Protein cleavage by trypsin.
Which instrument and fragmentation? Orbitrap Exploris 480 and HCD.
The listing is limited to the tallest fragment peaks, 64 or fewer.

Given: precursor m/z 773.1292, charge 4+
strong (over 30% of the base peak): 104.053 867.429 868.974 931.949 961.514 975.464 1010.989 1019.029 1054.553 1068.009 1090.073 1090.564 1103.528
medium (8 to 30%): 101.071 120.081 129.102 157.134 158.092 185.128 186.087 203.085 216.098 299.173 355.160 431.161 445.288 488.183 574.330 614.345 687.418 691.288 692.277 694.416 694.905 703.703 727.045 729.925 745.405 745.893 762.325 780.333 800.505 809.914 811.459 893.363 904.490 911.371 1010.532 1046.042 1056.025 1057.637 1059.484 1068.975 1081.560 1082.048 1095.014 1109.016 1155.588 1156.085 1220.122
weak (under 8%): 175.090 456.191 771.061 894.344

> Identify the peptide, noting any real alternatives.
QSTMGFGAMAADNADYAAMKEKILEAARK
Estimated confidence: firm

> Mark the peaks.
{"a1": 101.071, "imm. M": 104.053, "imm. F": 120.081, "y1-H2O": 129.102, "internal NA-CO": 158.092, "internal AM-CO": 175.090, "internal NA": 186.087, "internal AM": 203.085, "b2": 216.098, "b4-NH3": 431.161, "y4": 445.288, "b5-NH3": 488.183, "y5": 574.330, "y6": 687.418, "b7-H2O": 691.288, "b7-NH3": 692.277, "y12++": 694.416, "y20+++": 727.045, "y13++": 729.925, "b8-H2O": 762.325, "b8": 780.333, "y7": 800.505, "y14++": 811.459, "y15++": 868.974, "b9-H2O": 893.363, "b9-NH3": 894.344, "y16++": 904.490, "b9": 911.371, "y17++": 961.514, "y18++": 1019.029, "y19-NH3++": 1046.042, "y19++": 1054.553, "y9": 1057.637, "y20-NH3++": 1081.560, "y20++": 1090.073, "y21++": 1155.588, "y21++ isotope": 1156.085}

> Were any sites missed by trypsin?
Cleavage did not occur after K20, K22 and R28; the total is 3.

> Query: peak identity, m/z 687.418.
m/z: 687.418 | Ion: y6 | Description: the last 6 residues (LEAARK), charge 1+

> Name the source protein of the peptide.
ATPase AAA-2 domain protein (Amuc_0059, B2ULB6), residues 697 to 725.

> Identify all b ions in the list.
b2, b8 and b9.